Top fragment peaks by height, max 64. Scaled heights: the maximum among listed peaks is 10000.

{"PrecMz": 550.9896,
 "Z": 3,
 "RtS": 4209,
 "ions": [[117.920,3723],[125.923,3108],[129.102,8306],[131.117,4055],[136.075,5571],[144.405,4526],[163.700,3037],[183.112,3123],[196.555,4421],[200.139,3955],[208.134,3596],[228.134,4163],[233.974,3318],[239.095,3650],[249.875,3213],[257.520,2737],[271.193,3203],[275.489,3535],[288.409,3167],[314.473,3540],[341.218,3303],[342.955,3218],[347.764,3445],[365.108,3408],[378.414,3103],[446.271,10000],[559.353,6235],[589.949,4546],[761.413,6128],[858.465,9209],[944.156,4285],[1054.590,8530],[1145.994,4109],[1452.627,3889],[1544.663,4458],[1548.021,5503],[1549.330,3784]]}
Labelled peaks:
mz,ion
446.271,y4
559.353,y5
761.413,y7
858.465,y8
1054.590,y10
228.134,b2
341.218,b3
200.139,a2
Possible sequences:
1. LNLQKPVPSDIAISR, 99%
Precursor mass error: +0.3 ppm | Intensity explained: 31% | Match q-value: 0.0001 | Protein's organism: Sparus aurata | Neutral mass: 1649.947 Da | Order not fixed by the main ion series: L1-N2, Q4-K5, P6-V7, S9-D10, A12-R15

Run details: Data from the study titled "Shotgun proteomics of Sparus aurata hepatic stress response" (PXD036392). The analysed material came from Sparus aurata. Recorded for this sample: material: liver; trial: net handling; time: 45 days. Protease for the digest: trypsin. Source instrument: Q Exactive.